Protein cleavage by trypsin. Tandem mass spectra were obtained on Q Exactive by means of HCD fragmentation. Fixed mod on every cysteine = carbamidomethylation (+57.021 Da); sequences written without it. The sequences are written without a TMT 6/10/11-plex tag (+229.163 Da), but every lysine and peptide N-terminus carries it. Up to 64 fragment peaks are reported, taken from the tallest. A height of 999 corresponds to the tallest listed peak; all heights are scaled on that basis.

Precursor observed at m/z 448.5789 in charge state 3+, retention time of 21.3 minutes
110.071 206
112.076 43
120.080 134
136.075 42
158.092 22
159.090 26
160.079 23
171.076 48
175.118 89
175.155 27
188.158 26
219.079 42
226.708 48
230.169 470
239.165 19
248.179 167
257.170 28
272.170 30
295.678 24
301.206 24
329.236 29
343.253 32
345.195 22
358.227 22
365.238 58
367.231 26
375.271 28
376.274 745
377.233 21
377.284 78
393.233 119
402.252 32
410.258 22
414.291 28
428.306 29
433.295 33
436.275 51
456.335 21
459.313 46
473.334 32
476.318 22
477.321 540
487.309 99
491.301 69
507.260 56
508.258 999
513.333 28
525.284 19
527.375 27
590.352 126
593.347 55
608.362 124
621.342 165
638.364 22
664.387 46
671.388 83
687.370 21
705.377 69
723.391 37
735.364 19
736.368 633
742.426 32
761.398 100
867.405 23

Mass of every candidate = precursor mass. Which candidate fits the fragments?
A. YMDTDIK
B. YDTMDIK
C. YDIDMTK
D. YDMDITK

C fits best. Counting the matched b and y ions gives 2 for A, 3 for B, 10 for C and 6 for D.

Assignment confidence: 99%
Peak assignments: 508.26 = b(2); 376.27 = y(1); 736.37 = b(4); 477.32 = y(2); 230.17 = intact tag; 621.34 = b(3); 590.35 = y(3)-H2O; 608.36 = y(3); 393.23 = b(1); 377.28 = y(1) M+1; 705.38 = y(4)-H2O; 365.24 = a(1); 593.35 = a(3); 459.31 = y(2)-H2O; 136.08 = Y immonium; 723.39 = y(4); 295.68 = y(3)-H2O²⁺; 867.41 = b(5); 239.17 = y(2)²⁺